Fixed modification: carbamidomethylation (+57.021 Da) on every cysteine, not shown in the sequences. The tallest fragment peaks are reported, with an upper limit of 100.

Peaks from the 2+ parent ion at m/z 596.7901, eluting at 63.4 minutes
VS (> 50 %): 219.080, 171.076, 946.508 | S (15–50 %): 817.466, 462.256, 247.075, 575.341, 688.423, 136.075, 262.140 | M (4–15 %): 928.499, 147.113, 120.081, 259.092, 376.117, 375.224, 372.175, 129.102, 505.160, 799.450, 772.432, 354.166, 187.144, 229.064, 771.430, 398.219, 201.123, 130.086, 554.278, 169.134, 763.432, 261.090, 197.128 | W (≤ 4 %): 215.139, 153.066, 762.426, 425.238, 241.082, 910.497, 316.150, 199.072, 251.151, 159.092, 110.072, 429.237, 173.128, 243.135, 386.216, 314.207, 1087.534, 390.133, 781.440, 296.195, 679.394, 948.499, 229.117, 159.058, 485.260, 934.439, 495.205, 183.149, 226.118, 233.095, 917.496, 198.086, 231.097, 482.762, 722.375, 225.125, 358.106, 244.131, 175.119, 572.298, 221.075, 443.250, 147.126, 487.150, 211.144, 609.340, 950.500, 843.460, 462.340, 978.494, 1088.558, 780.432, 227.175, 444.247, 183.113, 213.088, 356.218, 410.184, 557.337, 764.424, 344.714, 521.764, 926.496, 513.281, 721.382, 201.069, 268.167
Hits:
- DMEELLSLDK | 99%
Modifications: none; Monoisotopic mass: 1191.5693 Da; Precursor mass error: -3.1 ppm; Bond coverage: 8 of 9; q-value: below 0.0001
Peak assignments:
129.10  y1-H2O
130.09  y1-NH3
147.11  y1
173.13  internal LS-CO
183.11  internal LS-H2O
201.12  internal LS
215.14  internal EL-CO
219.08  a2
225.13  internal EL-H2O
227.18  internal LL
229.06  b2-H2O
229.12  internal LD
231.10  internal EE-CO
233.10  internal ME-CO
241.08  internal EE-H2O
243.14  internal EL
244.13  y2-H2O
247.08  b2
259.09  internal EE
261.09  internal ME
262.14  y2
296.20  internal LLS-H2O
314.21  internal LLS
316.15  internal SLD
344.71  y6++
354.17  internal EEL-H2O
356.22  internal ELL
358.11  b3-H2O
372.18  internal EEL
375.22  y3
376.12  b3
390.13  internal MEE
429.24  internal LSLD
443.25  internal ELLS
444.25  y4-H2O
462.26  y4
485.26  internal EELL
487.15  b4-H2O
505.16  b4
575.34  y5
688.42  y6
799.45  y7-H2O
817.47  y7
928.50  y8-H2O
946.51  y8

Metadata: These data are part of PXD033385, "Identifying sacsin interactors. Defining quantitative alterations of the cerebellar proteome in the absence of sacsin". Species in the dataset: Homo sapiens and Mus musculus. Conditions of this sample: strain: C57BL/6; material: cerebellum; genotype: wild type; extract: whole tissue lysate (8 M urea); method: Orbitrap Exploris 480. Proteolysis: trypsin. Note that fragmentation was by HCD.